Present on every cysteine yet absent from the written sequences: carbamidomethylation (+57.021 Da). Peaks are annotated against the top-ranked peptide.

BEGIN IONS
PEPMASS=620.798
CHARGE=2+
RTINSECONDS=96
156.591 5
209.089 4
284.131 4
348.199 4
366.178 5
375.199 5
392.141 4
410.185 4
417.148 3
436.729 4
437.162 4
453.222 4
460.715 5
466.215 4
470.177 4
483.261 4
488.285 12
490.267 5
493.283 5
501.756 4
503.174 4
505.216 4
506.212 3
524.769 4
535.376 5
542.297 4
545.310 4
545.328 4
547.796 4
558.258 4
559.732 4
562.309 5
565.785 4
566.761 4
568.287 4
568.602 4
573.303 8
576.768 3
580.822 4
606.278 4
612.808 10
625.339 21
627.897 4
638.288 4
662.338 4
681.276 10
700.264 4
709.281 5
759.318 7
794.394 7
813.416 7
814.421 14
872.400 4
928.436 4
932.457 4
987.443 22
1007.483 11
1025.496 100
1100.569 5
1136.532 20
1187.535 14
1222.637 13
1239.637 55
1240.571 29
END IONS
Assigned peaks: y9+ 1025.496 | y5+ 625.339 | y10-NH3+ 1136.532 | y4+ 488.285 | y9-H2O+ 1007.483 | y7+ 813.416 | y3+ 375.199 | y10-H2O++ 568.287 | y8+ 928.436
Possible identities: {"SQPDSTHIEAR": 0.99}
Elemental formula: C50H81N17O20
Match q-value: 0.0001

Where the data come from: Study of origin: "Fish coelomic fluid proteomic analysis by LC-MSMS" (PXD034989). Proteolysis was carried out with trypsin. What were the spectra measured on? timsTOF Pro.